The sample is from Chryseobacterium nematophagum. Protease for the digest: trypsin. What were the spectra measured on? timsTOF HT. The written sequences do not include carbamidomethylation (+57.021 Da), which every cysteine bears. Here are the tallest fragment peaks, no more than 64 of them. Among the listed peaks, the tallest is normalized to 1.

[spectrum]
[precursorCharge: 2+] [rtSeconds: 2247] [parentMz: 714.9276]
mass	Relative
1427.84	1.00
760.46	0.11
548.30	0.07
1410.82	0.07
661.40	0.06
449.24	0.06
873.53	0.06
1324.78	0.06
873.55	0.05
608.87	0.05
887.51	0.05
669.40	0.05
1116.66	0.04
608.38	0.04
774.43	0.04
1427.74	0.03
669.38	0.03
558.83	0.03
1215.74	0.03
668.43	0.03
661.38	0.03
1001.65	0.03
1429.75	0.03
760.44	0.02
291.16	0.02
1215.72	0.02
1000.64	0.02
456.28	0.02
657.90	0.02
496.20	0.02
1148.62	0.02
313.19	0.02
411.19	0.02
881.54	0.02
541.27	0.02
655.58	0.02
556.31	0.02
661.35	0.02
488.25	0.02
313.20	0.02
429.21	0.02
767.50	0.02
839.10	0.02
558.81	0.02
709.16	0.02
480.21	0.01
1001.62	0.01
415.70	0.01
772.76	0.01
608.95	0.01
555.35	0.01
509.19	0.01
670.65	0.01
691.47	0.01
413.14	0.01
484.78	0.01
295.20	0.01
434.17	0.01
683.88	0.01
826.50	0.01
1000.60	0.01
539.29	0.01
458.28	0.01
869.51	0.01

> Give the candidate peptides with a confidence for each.
NVVDKIVLVSASGK (prob. 99%)

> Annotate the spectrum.
291.16  y3
313.19  b3
411.19  b4-NH3
449.24  y5
456.28  internal-VDKI
539.29  b5-NH3
548.30  y6
556.31  b5
558.83  y11^2
608.38  y12^2
657.90  y13^2
661.40  y7
669.40  b6
760.46  y8
873.53  y9
881.54  b8
1001.65  y10
1116.66  y11
1215.72  y12